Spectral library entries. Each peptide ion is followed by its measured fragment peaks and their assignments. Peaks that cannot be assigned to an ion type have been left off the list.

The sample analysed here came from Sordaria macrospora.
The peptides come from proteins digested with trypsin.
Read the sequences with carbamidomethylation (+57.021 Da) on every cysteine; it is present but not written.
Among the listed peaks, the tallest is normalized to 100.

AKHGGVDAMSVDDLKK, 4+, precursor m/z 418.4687
[129.102,97.9] "y1-H2O"
[130.086,8.2] "y1-NH3"
[147.113,15.9] "y1"
[159.076,13.9] "internal DA-CO"
[159.113,36.6] "internal SV-CO"
[175.090,10.5] "internal AM-CO"
[187.071,10.3] "internal DA"
[187.107,11.2] "internal SV"
[191.085,2.8] "internal MS-CO"
[194.650,14.8] "y3^2+"
[195.087,10.1] "internal HG"
[200.139,4.5] "b2"
[201.069,2.2] "internal MS-H2O"
[203.085,2.7] "internal AM"
[215.103,3.2] "internal VD"
[219.079,4.9] "internal MS"
[231.063,1.9] "internal DD"
[242.186,12.4] "internal LK"
[252.163,4.3] "y4^2+"
[257.196,5.6] "y2-H2O"
[275.207,24.4] "y2"
[309.676,4.2] "y5^2+"
[330.129,6.8] "internal VDD"
[333.171,12.3] "b7^2+"
[344.145,2.7] "internal DDL"
[351.177,4.8] "internal HGGV"
[359.209,2.7] "y6^2+"
[359.684,4.0] "b8-H2O^2+"
[388.290,21.5] "y3"
[402.724,7.8] "y7^2+"
[434.210,13.6] "b9^2+"
[451.238,1.9] "b5"
[468.245,5.2] "y8^2+"
[468.722,5.4] "b10-H2O^2+"
[477.726,10.2] "b10^2+"
[503.318,22.1] "y4"
[532.300,2.6] "b6-H2O"
[550.310,14.2] "b6"
[600.334,8.3] "y5-H2O"
[601.323,2.4] "y5-NH3"
[618.346,100.0] "y5"
[647.321,3.2] "b7-H2O"
[665.335,18.2] "b7"
[717.415,22.0] "y6"
[719.354,2.0] "b8-NH3"
[736.372,68.8] "b8"
[786.433,3.1] "y7-H2O"
[791.412,17.9] "y15-H2O^2+"
[804.445,47.4] "y7"
[867.417,10.1] "b9"
[935.476,6.9] "y8"
[936.436,6.3] "b10-H2O"
Reliability: near certain, 99%

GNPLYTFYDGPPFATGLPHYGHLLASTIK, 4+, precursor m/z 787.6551
[217.131,4.5] "internal PF-CO"
[221.128,14.6] "internal TF-CO"
[235.118,7.2] "internal PH"
[245.128,4.9] "internal PF"
[247.107,2.5] "internal YT-H2O"
[249.124,8.6] "internal TF"
[252.099,2.3] "b3-NH3"
[260.198,2.2] "y2"
[265.118,1.8] "internal YT"
[269.124,16.9] "b3"
[270.106,1.8] "internal DGP"
[279.096,2.2] "internal YD"
[316.166,4.3] "internal PFA"
[336.120,2.2] "internal YDG"
[354.214,10.3] "a4"
[365.181,11.8] "b4-NH3"
[374.207,7.7] "internal PLY"
[382.209,10.3] "b4"
[394.175,6.2] "internal YTF-H2O"
[412.184,1.9] "internal YTF"
[426.165,2.0] "internal FYD"
[448.276,4.6] "y4"
[519.311,6.6] "y5"
[528.245,13.5] "b5-NH3"
[545.272,6.9] "b5"
[587.319,7.2] "internal PFATGL"
[622.319,5.1] "internal PLYTF"
[629.291,4.3] "b6-NH3"
[632.394,5.4] "y6"
[646.312,5.3] "b6"
[745.477,2.3] "y7"
[776.363,3.0] "b7-NH3"
[785.381,4.0] "internal PLYTFY"
[953.019,3.2] "y18-H2O^2+"
[953.509,1.8] "y18-NH3^2+"
[1010.543,7.7] "y19^2+"
[1102.624,13.4] "y10"
[1111.472,2.7] "b10-NH3"
[1128.495,4.6] "b10"
[1239.665,2.2] "y11"
[1336.734,100.0] "y12"
[1506.850,12.2] "y14"
[1607.879,21.4] "y15"
[1678.930,16.6] "y16"
[1825.979,10.9] "y17"
[1923.040,55.0] "y18"
[2020.100,11.0] "y19"
[2077.122,16.6] "y20"
[2192.128,12.5] "y21"
Reliability: near certain, 98%

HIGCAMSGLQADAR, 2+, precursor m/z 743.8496
[175.119,4.0] "y1"
[223.155,60.4] "a2"
[246.155,39.2] "y2"
[251.150,39.3] "b2"
[290.161,4.3] "b3-H2O"
[308.170,1.4] "b3"
[361.185,1.0] "y3"
[432.220,1.7] "y4"
[440.208,1.2] "a4"
[468.200,3.5] "b4"
[511.244,1.6] "a5"
[539.238,3.0] "b5"
[560.278,3.0] "y5"
[670.280,3.3] "b6"
[730.386,6.6] "y7"
[757.309,2.5] "b7"
[817.417,10.5] "y8"
[927.422,1.7] "b9"
[948.456,9.6] "y9"
[1019.494,11.2] "y10"
[1055.475,2.4] "b10"
[1179.524,7.9] "y11"
[1219.513,1.1] "y12-NH3"
[1236.548,100.0] "y12"
[1241.536,13.2] "b12"
[1349.625,17.5] "y13"
Reliability: near certain, 99%

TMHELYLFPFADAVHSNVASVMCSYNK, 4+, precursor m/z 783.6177
[217.133,30.2] "internal FP-CO"
[231.114,5.8] "internal VM"
[245.128,17.9] "internal FP"
[261.157,18.8] "y2"
[267.109,7.5] "internal HE"
[316.166,7.5] "internal PFA"
[334.141,6.6] "internal FAD"
[370.153,10.4] "b3"
[405.174,3.5] "internal FADA"
[431.191,13.6] "internal PFAD"
[499.197,18.2] "b4"
[502.226,9.8] "internal PFADA"
[511.251,19.1] "y4"
[584.288,4.4] "a5"
[601.297,8.7] "internal PFADAV"
[612.281,27.0] "b5"
[671.280,37.9] "y5"
[747.346,10.3] "a6"
[748.834,7.3] "y13^2+"
[757.336,7.7] "b6-H2O"
[775.344,83.6] "b6"
[802.320,42.1] "y6"
[860.427,10.0] "a7"
[870.412,14.4] "b7-H2O"
[888.429,100.0] "b7"
[988.419,63.5] "y8"
[1007.495,6.8] "a8"
[1017.475,4.6] "b8-H2O"
[1035.497,60.5] "b8"
[1059.460,30.0] "y9"
[1272.574,8.2] "y11"
[1359.605,30.8] "y12"
[1496.671,18.2] "y13"
[1852.816,17.6] "y17"
[1999.886,25.9] "y18"
[2096.953,74.9] "y19"
Reliability: near certain, 99%